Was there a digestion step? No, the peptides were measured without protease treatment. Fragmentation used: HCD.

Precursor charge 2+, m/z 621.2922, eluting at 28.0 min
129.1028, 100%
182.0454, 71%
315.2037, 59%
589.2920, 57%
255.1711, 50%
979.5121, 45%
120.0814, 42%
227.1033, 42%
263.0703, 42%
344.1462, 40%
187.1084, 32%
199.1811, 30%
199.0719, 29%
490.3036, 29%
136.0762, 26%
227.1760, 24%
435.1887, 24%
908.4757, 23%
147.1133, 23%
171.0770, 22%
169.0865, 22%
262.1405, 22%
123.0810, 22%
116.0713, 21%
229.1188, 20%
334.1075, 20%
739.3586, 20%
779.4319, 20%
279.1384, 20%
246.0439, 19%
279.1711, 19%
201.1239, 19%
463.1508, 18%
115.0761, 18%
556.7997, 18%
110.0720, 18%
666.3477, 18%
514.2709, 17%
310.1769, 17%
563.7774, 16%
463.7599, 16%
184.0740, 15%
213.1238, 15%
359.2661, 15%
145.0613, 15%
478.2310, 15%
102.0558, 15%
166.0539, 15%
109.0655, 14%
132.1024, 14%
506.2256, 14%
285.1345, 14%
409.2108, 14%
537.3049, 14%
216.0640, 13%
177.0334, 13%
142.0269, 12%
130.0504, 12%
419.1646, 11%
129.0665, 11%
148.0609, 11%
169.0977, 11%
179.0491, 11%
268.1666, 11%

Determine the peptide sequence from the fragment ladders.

In neutral form, the 2+ precursor at m/z 621.2922 has a mass of 1240.570 Da.

y series from the C-terminal end, starting value H2O + H+ (19.018):
y1 147.1133: +128.0955 = K
y2 262.1405: +115.0272 = D
y3 409.2108: +147.0703 = F
y4 537.3049: +128.0941 = K
y5 666.3477: +129.0428 = E
y6 779.4319: +113.0842 = L/I
y7 908.4757: +129.0438 = E
y8 979.5121: +71.0364 = A
Remainder from the last y ion to MH+: 262.07 = a gap that may be D + M(+15.99), or M + M (this step gives no order)

Reading from the N-terminal end, the b series starts at a proton (1.007):
b2 263.0703: +262.0630 = a gap that may be D + M(+15.99), or M + M (this step gives no order)
b3 334.1075: +71.0372 = A
b4 463.1508: +129.0433 = E

Partial sequence: [262.0630 Da]AELEKFDK. Leu and Ile weigh the same, so both are written L.

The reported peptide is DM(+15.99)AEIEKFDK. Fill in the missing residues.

DM(+15.99) weighs 262.062, for the gap of 262.0630.
Calculated mass 1240.565 Da; observed 1240.570 Da.

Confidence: very strong
Fragment annotation:
m/z 147.1133: y1
m/z 262.1405: y2
m/z 409.2108: y3
m/z 537.3049: y4
m/z 666.3477: y5
m/z 779.4319: y6
m/z 908.4757: y7
m/z 979.5121: y8
m/z 563.7774: y9^2
m/z 263.0703: b2
m/z 334.1075: b3
m/z 463.1508: b4
m/z 129.1028: y1-18
m/z 199.0719: b2-64
m/z 589.2920: precursor-64^2
m/z 102.0558: immonium E
m/z 120.0814: immonium F